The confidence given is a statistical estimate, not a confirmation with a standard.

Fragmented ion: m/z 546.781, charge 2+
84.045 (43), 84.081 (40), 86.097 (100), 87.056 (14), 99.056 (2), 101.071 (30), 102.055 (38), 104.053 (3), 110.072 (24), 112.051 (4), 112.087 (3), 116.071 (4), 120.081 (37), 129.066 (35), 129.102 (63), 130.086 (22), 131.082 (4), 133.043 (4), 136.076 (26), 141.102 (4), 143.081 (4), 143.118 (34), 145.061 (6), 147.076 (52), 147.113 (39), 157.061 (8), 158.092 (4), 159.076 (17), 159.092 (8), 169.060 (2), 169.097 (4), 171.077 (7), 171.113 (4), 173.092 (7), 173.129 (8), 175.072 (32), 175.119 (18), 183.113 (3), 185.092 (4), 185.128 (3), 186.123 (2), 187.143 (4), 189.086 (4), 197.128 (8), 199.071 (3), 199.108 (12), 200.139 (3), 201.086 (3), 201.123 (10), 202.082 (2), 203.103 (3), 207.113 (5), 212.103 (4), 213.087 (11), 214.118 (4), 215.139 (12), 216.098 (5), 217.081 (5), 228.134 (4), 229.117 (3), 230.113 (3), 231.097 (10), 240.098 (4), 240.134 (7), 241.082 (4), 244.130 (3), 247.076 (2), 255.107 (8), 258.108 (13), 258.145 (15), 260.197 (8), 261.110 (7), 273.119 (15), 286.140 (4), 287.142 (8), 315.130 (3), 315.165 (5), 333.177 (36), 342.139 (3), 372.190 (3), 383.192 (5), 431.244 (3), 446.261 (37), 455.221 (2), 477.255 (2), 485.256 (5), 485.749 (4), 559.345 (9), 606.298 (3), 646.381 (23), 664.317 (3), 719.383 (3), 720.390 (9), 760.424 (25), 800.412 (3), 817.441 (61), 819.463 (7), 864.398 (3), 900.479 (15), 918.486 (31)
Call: SSTGNSILGEK [high, 99%]
Formula: C44H77N13O19 | Calculated monoisotopic mass: 1091.5459 Da | Matched intensity: 66% | Bonds covered: 8 of 10 | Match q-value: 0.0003 | Measured neutral mass: 1091.547 Da | Order not shown by the fragments: G9-E10
Explained peaks: 84.045: imm. E-H2O; 84.081: imm. K-NH3; 86.097: imm. L/I; 87.056: imm. N; 102.055: imm. E; 129.102: y1-H2O; 130.086: y1-NH3; 131.082: int. TG-CO; 143.118: int. LG-CO; 147.076: a2; 147.113: y1; 157.061: b2-H2O; 159.076: int. TG; 171.077: int. ST-H2O; 171.113: int. LG; 173.129: int. SI-CO; 175.072: b2; 183.113: int. SI-H2O; 189.086: int. ST; 201.123: int. SI; 202.082: int. NS; 255.107: int. TGN-H2O; 258.108: b3-H2O; 258.145: y2-H2O; 273.119: int. TGN; 315.130: b4-H2O; 315.165: y3-H2O; 333.177: y3; 372.190: int. GNSI; 446.261: y4; 559.345: y5; 646.381: y6; 760.424: y7; 800.412: y8-NH3; 817.441: y8; 900.479: y9-H2O; 918.486: y9

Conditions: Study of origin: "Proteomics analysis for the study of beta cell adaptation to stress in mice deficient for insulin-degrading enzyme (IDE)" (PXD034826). Sample origin: Mus musculus. Recorded for this sample: strain: NOD; material: pancreatic islets. The proteins had been digested by trypsin. The experiment used timsTOF as its mass spectrometer. The peak lists were processed by MaxQuant, which moves fragments of known charge to their 1+ m/z.